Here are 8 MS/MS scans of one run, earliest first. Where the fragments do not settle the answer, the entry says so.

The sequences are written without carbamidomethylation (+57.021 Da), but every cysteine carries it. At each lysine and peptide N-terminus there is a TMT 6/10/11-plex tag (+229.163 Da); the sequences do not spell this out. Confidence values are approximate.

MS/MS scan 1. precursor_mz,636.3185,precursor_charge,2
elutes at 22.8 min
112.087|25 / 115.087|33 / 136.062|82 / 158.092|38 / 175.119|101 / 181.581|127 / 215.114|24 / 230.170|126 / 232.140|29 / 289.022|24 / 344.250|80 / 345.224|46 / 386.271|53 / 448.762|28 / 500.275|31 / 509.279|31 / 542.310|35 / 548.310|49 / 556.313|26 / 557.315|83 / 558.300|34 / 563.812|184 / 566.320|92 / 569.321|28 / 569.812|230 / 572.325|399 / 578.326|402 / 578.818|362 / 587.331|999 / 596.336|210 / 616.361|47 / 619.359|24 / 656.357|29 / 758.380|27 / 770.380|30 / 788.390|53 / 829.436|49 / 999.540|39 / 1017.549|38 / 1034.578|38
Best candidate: RTEGSS(ph)LGR
Chance of being right: 0.70
Alternative assignments: RTEGS(ph)SLGR, probability 0.30
Protein: Uncharacterized protein (PF3D7_1352400, A0A5K1K907)
Interpreted peaks (top candidate):
112.087|25 immonium R-NH3 / 115.087|33 unassigned / 136.062|82 unassigned / 158.092|38 y1-NH3 / 175.119|101 y1 / 181.581|127 unassigned / 215.114|24 y2-NH3 / 230.170|126 tag ion / 232.140|29 y2 / 289.022|24 unassigned / 344.250|80 unassigned / 345.224|46 y3 / 386.271|53 b1 / 448.762|28 unassigned / 500.275|31 b8-H3PO4^2+ / 509.279|31 unassigned / 542.310|35 unassigned / 548.310|49 unassigned / 556.313|26 unassigned / 557.315|83 unassigned / 558.300|34 y6-H3PO4 / 563.812|184 unassigned / 566.320|92 unassigned / 569.321|28 unassigned / 569.812|230 unassigned / 572.325|399 unassigned / 578.326|402 unassigned / 578.818|362 unassigned / 587.331|999 p-H3PO4^2+ / 596.336|210 unassigned / 616.361|47 b3 / 619.359|24 unassigned / 656.357|29 b4-NH3 / 758.380|27 unassigned / 770.380|30 unassigned / 788.390|53 y8-H3PO4 / 829.436|49 b6-H3PO4 / 999.540|39 b8-H3PO4 / 1017.549|38 unassigned / 1034.578|38 unassigned

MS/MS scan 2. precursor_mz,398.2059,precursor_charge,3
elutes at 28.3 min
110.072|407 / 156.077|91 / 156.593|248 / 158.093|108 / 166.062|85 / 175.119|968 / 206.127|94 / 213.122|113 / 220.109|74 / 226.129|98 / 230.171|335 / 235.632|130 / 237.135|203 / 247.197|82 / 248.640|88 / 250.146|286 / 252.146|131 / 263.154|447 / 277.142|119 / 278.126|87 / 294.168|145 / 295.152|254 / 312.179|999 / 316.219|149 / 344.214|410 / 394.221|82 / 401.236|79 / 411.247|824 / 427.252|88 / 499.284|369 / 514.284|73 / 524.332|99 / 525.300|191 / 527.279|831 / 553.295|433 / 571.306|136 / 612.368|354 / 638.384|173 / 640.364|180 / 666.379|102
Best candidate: NTS(ph)GLVHR
Chance of being right: 0.55
Alternative assignments: NT(ph)SGLVHR, probability 0.40
Protein: Mature parasite-infected erythrocyte surface antigen (PF3D7_0500800, Q8I492)
Interpreted peaks (top candidate):
110.072|407 immonium H / 156.077|91 unassigned / 156.593|248 y2^2+ / 158.093|108 y1-NH3 / 166.062|85 unassigned / 175.119|968 y1 / 206.127|94 y3^2+ / 213.122|113 unassigned / 220.109|74 unassigned / 226.129|98 unassigned / 230.171|335 tag ion / 235.632|130 unassigned / 237.135|203 int. VH / 247.197|82 unassigned / 248.640|88 unassigned / 250.146|286 unassigned / 252.146|131 unassigned / 263.154|447 unassigned / 277.142|119 unassigned / 278.126|87 unassigned / 294.168|145 y2-H2O / 295.152|254 y2-NH3 / 312.179|999 y2 / 316.219|149 a1 / 344.214|410 b1 / 394.221|82 y3-NH3 / 401.236|79 unassigned / 411.247|824 y3 / 427.252|88 b2-H2O / 499.284|369 unassigned / 514.284|73 b3-H3PO4 / 524.332|99 y4 / 525.300|191 unassigned / 527.279|831 unassigned / 553.295|433 unassigned / 571.306|136 b4-H3PO4 / 612.368|354 unassigned / 638.384|173 unassigned / 640.364|180 unassigned / 666.379|102 unassigned

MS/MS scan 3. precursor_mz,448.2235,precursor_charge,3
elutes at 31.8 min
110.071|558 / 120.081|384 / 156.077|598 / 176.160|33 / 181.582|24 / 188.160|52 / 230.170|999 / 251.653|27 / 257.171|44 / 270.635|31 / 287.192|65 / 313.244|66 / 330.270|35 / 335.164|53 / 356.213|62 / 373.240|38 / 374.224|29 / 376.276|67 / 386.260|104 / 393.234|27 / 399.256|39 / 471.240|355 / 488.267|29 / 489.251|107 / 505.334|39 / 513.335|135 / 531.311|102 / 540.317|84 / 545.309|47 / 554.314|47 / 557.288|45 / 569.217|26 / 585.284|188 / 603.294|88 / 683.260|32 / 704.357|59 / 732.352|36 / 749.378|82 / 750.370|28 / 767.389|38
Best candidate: GGS(ph)GDHFK
Chance of being right: 0.45
Alternative assignments: GGS(ph)GDFHK, probability 0.45
Interpreted peaks (top candidate):
110.071|558 immonium H / 120.081|384 immonium F / 156.077|598 unassigned / 176.160|33 unassigned / 181.582|24 unassigned / 188.160|52 unassigned / 230.170|999 tag ion / 251.653|27 unassigned / 257.171|44 unassigned / 270.635|31 unassigned / 287.192|65 b1 / 313.244|66 unassigned / 330.270|35 unassigned / 335.164|53 unassigned / 356.213|62 unassigned / 373.240|38 unassigned / 374.224|29 unassigned / 376.276|67 y1 / 386.260|104 unassigned / 393.234|27 unassigned / 399.256|39 unassigned / 471.240|355 unassigned / 488.267|29 unassigned / 489.251|107 unassigned / 505.334|39 y2-H2O / 513.335|135 unassigned / 531.311|102 unassigned / 540.317|84 unassigned / 545.309|47 unassigned / 554.314|47 unassigned / 557.288|45 unassigned / 569.217|26 unassigned / 585.284|188 b5-H3PO4 / 603.294|88 unassigned / 683.260|32 b5 / 704.357|59 unassigned / 732.352|36 unassigned / 749.378|82 unassigned / 750.370|28 unassigned / 767.389|38 unassigned

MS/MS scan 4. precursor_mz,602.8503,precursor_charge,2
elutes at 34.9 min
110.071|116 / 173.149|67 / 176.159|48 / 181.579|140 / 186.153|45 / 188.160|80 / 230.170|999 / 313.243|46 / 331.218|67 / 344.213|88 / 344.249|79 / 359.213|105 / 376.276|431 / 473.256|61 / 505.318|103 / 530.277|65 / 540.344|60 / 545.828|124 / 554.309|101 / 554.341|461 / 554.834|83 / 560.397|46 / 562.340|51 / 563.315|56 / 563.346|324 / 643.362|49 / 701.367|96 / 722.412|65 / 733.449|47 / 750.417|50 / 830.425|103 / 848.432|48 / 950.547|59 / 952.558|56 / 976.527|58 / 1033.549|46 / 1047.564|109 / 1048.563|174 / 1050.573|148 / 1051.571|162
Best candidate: NEGIADK
Chance of being right: 0.90
Intensity explained: 34% | Protein: Glutamine synthetase, putative (PF3D7_0922600, C0H551)
Interpreted peaks:
110.071|116 unassigned / 173.149|67 unassigned / 176.159|48 unassigned / 181.579|140 unassigned / 186.153|45 unassigned / 188.160|80 unassigned / 230.170|999 tag ion / 313.243|46 unassigned / 331.218|67 unassigned / 344.213|88 b1 / 344.249|79 unassigned / 359.213|105 unassigned / 376.276|431 y1 / 473.256|61 b2 / 505.318|103 unassigned / 530.277|65 b3 / 540.344|60 unassigned / 545.828|124 unassigned / 554.309|101 unassigned / 554.341|461 unassigned / 554.834|83 unassigned / 560.397|46 unassigned / 562.340|51 y3 / 563.315|56 unassigned / 563.346|324 unassigned / 643.362|49 b4 / 701.367|96 unassigned / 722.412|65 unassigned / 733.449|47 unassigned / 750.417|50 unassigned / 830.425|103 unassigned / 848.432|48 unassigned / 950.547|59 unassigned / 952.558|56 unassigned / 976.527|58 unassigned / 1033.549|46 unassigned / 1047.564|109 unassigned / 1048.563|174 unassigned / 1050.573|148 unassigned / 1051.571|162 unassigned

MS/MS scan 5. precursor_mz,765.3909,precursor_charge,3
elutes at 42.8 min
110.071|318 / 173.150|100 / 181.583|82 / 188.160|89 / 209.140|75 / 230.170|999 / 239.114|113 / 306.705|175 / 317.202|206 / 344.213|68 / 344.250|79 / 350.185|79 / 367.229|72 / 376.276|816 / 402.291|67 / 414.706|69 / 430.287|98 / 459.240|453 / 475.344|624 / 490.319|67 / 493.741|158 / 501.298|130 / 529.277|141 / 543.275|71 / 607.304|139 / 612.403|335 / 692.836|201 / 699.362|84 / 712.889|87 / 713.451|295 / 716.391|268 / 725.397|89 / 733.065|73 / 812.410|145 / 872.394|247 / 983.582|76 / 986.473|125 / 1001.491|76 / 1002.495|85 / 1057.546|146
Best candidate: RDES(ph)ETGVQGNVTHVK
Chance of being right: 0.99
Intensity explained: 63% | Protein: DNA 3'-5' helicase (PF3D7_1429900, Q8ILG5)
Interpreted peaks:
110.071|318 immonium H / 173.150|100 unassigned / 181.583|82 unassigned / 188.160|89 unassigned / 209.140|75 unassigned / 230.170|999 tag ion / 239.114|113 int. TH / 306.705|175 y3^2+ / 317.202|206 unassigned / 344.213|68 unassigned / 344.250|79 unassigned / 350.185|79 b4-H3PO4^2+ / 367.229|72 unassigned / 376.276|816 y1 / 402.291|67 unassigned / 414.706|69 b5-H3PO4^2+ / 430.287|98 unassigned / 459.240|453 unassigned / 475.344|624 y2 / 490.319|67 unassigned / 493.741|158 b7-H3PO4^2+ / 501.298|130 b2 / 529.277|141 unassigned / 543.275|71 b8-H3PO4^2+ / 607.304|139 b9-H3PO4^2+ / 612.403|335 y3 / 692.836|201 b11-H3PO4^2+ / 699.362|84 b4-H3PO4 / 712.889|87 unassigned / 713.451|295 y4 / 716.391|268 unassigned / 725.397|89 unassigned / 733.065|73 unassigned / 812.410|145 unassigned / 872.394|247 unassigned / 983.582|76 y7 / 986.473|125 b7-H3PO4 / 1001.491|76 unassigned / 1002.495|85 unassigned / 1057.546|146 unassigned

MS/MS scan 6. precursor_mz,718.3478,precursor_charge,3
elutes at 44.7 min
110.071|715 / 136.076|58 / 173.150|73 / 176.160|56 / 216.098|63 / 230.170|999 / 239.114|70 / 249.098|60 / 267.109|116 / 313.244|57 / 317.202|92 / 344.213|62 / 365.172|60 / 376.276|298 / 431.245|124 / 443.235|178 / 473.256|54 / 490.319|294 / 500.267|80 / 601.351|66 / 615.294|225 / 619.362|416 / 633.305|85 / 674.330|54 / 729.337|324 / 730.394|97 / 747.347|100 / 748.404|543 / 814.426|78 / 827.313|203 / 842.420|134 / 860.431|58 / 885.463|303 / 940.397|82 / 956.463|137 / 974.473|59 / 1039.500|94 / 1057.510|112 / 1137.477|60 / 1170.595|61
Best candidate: SNS(ph)DNLNTLHEENK
Chance of being right: 0.99
Intensity explained: 86% | Protein: DnaJ protein, putative (PF3D7_1411300, Q8ILY2)
Interpreted peaks:
110.071|715 immonium H / 136.076|58 unassigned / 173.150|73 unassigned / 176.160|56 unassigned / 216.098|63 int. NT / 230.170|999 tag ion / 239.114|70 int. HE-CO / 249.098|60 int. HE-H2O / 267.109|116 int. HE / 313.244|57 unassigned / 317.202|92 b1 / 344.213|62 unassigned / 365.172|60 unassigned / 376.276|298 y1 / 431.245|124 b2 / 443.235|178 y5^2+ / 473.256|54 unassigned / 490.319|294 y2 / 500.267|80 b3-H3PO4 / 601.351|66 y3-H2O / 615.294|225 b4-H3PO4 / 619.362|416 y3 / 633.305|85 unassigned / 674.330|54 unassigned / 729.337|324 b5-H3PO4 / 730.394|97 y4-H2O / 747.347|100 unassigned / 748.404|543 y4 / 814.426|78 unassigned / 827.313|203 b5 / 842.420|134 b6-H3PO4 / 860.431|58 unassigned / 885.463|303 y5 / 940.397|82 b6 / 956.463|137 b7-H3PO4 / 974.473|59 unassigned / 1039.500|94 unassigned / 1057.510|112 b8-H3PO4 / 1137.477|60 b8-H2O / 1170.595|61 b9-H3PO4

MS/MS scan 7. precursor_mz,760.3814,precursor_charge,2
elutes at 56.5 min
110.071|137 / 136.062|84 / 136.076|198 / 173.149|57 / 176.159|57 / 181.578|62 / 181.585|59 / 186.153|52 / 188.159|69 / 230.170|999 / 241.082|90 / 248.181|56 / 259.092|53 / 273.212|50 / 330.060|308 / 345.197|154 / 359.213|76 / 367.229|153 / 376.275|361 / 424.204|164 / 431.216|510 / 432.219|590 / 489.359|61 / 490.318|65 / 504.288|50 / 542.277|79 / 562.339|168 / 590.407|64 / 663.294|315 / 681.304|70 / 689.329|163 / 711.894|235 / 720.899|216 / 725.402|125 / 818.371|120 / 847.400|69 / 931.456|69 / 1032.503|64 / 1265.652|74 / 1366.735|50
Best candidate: DNT(ph)YNLNK
Chance of being right: 0.70
Alternative assignments: DNTY(ph)NLNK, probability 0.20
Protein: Uncharacterized protein (PF3D7_0313000, O77363)
Interpreted peaks (top candidate):
110.071|137 unassigned / 136.062|84 unassigned / 136.076|198 immonium Y / 173.149|57 unassigned / 176.159|57 unassigned / 181.578|62 unassigned / 181.585|59 unassigned / 186.153|52 unassigned / 188.159|69 unassigned / 230.170|999 tag ion / 241.082|90 unassigned / 248.181|56 unassigned / 259.092|53 unassigned / 273.212|50 unassigned / 330.060|308 unassigned / 345.197|154 b1 / 359.213|76 unassigned / 367.229|153 unassigned / 376.275|361 y1 / 424.204|164 unassigned / 431.216|510 unassigned / 432.219|590 unassigned / 489.359|61 unassigned / 490.318|65 y2 / 504.288|50 unassigned / 542.277|79 b3-H3PO4 / 562.339|168 unassigned / 590.407|64 unassigned / 663.294|315 unassigned / 681.304|70 unassigned / 689.329|163 unassigned / 711.894|235 unassigned / 720.899|216 unassigned / 725.402|125 unassigned / 818.371|120 unassigned / 847.400|69 unassigned / 931.456|69 unassigned / 1032.503|64 unassigned / 1265.652|74 unassigned / 1366.735|50 unassigned

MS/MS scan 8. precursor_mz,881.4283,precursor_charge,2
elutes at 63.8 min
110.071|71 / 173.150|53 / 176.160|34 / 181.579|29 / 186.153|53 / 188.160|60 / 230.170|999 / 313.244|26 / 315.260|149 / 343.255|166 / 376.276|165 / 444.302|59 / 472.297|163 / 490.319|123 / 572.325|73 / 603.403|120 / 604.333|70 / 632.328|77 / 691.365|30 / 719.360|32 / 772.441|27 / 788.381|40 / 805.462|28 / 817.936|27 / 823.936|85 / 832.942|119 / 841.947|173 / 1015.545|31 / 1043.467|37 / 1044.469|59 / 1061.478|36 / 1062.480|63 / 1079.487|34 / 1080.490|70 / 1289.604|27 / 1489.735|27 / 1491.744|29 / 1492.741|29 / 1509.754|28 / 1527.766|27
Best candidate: LECSS(ph)ASDINK
Chance of being right: 0.95
Intensity explained: 64% | Protein: AP2 domain transcription factor, putative (PF3D7_1107800, Q8IIS4)
Interpreted peaks:
110.071|71 unassigned / 173.150|53 unassigned / 176.160|34 unassigned / 181.579|29 unassigned / 186.153|53 unassigned / 188.160|60 unassigned / 230.170|999 tag ion / 313.244|26 unassigned / 315.260|149 a1 / 343.255|166 b1 / 376.276|165 y1 / 444.302|59 a2 / 472.297|163 b2 / 490.319|123 y2 / 572.325|73 unassigned / 603.403|120 y3 / 604.333|70 a3 / 632.328|77 b3 / 691.365|30 a4 / 719.360|32 b4 / 772.441|27 unassigned / 788.381|40 b5-H3PO4 / 805.462|28 y5 / 817.936|27 unassigned / 823.936|85 unassigned / 832.942|119 unassigned / 841.947|173 unassigned / 1015.545|31 unassigned / 1043.467|37 unassigned / 1044.469|59 unassigned / 1061.478|36 b8-H3PO4 / 1062.480|63 unassigned / 1079.487|34 unassigned / 1080.490|70 unassigned / 1289.604|27 unassigned / 1489.735|27 unassigned / 1491.744|29 unassigned / 1492.741|29 unassigned / 1509.754|28 unassigned / 1527.766|27 unassigned

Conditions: Biological source: Plasmodium falciparum 3D7. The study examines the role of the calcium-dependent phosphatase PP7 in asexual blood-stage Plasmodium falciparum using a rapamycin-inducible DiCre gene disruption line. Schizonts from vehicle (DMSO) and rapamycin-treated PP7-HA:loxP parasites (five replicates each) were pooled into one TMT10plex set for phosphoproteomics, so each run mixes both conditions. Recorded for this sample: strain: 3D7 DiCre PP7-HA:loxP; material: schizonts (saponin-lysed parasite pellet); medium: RPMI 1640 with Albumax II in human erythrocytes; extract: SMOAC phosphopeptide enrichment, basic reversed-phase fractionation; tmt channels: vehicle (DMSO) vs rapamycin-induced PP7 disruption, 5 each; fraction: fraction 4. Protease: trypsin. Data were collected with HCD fragmentation on Orbitrap Eclipse.